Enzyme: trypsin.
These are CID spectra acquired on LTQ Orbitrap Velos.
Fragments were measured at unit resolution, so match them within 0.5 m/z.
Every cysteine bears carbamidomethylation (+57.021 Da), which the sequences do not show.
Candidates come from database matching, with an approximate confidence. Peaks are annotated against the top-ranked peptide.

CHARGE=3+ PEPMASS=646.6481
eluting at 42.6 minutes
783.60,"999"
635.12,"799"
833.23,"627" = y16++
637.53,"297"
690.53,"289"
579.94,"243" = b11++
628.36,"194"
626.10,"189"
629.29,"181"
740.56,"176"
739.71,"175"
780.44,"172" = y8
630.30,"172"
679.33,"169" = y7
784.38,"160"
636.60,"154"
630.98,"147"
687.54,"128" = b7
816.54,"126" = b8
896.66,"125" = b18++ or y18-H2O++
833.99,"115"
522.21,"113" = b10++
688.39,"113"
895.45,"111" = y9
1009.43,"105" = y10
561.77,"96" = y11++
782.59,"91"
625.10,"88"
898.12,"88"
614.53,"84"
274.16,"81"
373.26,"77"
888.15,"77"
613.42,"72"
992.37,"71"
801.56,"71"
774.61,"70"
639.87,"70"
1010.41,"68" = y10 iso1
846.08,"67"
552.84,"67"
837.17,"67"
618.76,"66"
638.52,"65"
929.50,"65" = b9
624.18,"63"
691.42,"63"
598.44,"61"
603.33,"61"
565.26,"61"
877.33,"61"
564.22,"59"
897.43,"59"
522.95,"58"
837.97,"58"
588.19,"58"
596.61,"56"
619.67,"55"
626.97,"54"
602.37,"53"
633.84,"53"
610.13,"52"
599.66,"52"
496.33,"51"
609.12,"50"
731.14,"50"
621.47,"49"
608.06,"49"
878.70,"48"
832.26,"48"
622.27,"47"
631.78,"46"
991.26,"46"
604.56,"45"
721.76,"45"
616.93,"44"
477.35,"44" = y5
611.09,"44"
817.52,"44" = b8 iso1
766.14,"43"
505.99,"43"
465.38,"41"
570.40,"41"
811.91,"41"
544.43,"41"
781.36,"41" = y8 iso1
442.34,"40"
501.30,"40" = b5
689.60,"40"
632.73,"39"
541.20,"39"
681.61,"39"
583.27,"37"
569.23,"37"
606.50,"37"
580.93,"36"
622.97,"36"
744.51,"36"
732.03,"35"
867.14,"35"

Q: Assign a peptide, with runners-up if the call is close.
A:
  KSGEVSVELNDTDSSAATK: 99%

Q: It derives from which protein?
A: Outer surface protein A (ospA, P0CL66), residues 193 to 211.

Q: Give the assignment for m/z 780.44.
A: That peak, m/z 780.44, is y8: the last 8 residues (TDSSAATK), charge 1+.

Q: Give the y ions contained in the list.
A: y5, y7, y8, y9, y10, y11 and y16.

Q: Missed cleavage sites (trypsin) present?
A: Yes, 1; the enzyme did not cut after K1.